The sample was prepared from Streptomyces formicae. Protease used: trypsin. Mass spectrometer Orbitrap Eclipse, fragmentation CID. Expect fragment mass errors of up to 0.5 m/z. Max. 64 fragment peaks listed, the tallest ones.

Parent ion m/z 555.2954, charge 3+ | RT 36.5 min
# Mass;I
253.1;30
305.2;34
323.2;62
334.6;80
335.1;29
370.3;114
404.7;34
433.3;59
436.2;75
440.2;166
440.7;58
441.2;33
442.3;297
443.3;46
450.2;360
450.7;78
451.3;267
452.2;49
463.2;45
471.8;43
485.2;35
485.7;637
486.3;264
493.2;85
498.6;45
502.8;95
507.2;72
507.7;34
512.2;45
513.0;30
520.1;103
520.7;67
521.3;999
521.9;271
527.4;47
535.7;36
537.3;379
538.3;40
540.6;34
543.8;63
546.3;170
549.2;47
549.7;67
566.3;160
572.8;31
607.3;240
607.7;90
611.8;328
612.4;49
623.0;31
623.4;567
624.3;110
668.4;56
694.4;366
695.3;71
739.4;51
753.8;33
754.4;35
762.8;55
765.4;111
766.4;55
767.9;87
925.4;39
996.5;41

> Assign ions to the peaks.
334.6: b3 2+, 370.3: b4 2+, 433.3: y1-H2O, 442.3: b1, 443.3: b1 13C, 450.2: b5 2+, 485.7: b6 2+, 521.3: b7 2+ or b2-H2O, 566.3: y2, 607.3: b9 2+, 611.8: y9 2+, 623.4: y3, 624.3: y3 13C, 668.4: b3, 694.4: y4, 695.3: y4 13C, 739.4: b4, 765.4: y5, 766.4: y5 13C, 925.4: y6, 996.5: y7

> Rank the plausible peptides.
(tmtpro)-HPEAC(cam)AAGDK(tmtpro)
Confidence in the match: firm

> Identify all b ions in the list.
b1, b3, b4, b5, b6 and b9.

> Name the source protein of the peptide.
Glutathione hydrolase proenzyme (KY5_6696, A0A291QJS0), residues 375 to 384.